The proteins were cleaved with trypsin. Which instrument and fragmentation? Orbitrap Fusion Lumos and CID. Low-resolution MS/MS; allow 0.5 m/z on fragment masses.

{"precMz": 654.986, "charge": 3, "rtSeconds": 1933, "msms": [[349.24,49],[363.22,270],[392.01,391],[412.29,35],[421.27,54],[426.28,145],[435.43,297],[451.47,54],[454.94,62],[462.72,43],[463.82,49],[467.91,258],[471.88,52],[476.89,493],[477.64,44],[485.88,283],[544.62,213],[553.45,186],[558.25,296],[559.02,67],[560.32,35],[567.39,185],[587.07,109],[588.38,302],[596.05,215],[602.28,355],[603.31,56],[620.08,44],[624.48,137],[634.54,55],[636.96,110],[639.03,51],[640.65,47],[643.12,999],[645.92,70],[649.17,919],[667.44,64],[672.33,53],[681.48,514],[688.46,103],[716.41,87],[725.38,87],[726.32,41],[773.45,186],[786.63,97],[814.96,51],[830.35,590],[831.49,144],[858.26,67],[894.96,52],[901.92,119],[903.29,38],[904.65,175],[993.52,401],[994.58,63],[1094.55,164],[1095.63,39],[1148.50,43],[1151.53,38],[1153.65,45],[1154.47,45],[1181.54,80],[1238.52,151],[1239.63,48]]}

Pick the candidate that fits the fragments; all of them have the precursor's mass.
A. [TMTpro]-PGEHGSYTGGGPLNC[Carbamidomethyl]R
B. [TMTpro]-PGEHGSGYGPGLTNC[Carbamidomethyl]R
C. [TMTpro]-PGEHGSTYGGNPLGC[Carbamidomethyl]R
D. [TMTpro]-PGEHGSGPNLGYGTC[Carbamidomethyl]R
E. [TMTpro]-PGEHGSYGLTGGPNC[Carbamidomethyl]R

The answer is C. The matched b and y ions number 18 for A, 13 for B, 23 for C, 13 for D and 14 for E.

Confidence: 0.99
Matched peaks: b(4)^2 (363.22) | b(5)^2 or y(3) (392.01) | b(6)^2 (435.43) | b(7)^2 (485.88) | b(8)-H2O^2 (558.25) | a(3) (560.32) | b(8)^2 (567.39) | b(9)-H2O^2 (587.07) | b(3) (588.38) | b(9)^2 (596.05) | y(5) (602.28) | y(5)+i (603.31) | b(10)^2 (624.48) | parent-H2O^3 (649.17) | b(11)-H2O^2 (672.33) | b(11)^2 (681.48) | y(13)^2 (688.46) | y(6) (716.41) | b(4) (725.38) | b(4)+i (726.32) | y(7) (773.45) | b(13)^2 (786.63) | b(14)^2 (814.96) | y(8) (830.35) | y(8)+i (831.49) | b(15)^2 (894.96) | y(9) (993.52) | y(9)+i (994.58) | y(10) (1094.55) | y(10)+i (1095.63) | y(11) (1181.54) | y(12) (1238.52) | y(12)+i (1239.63)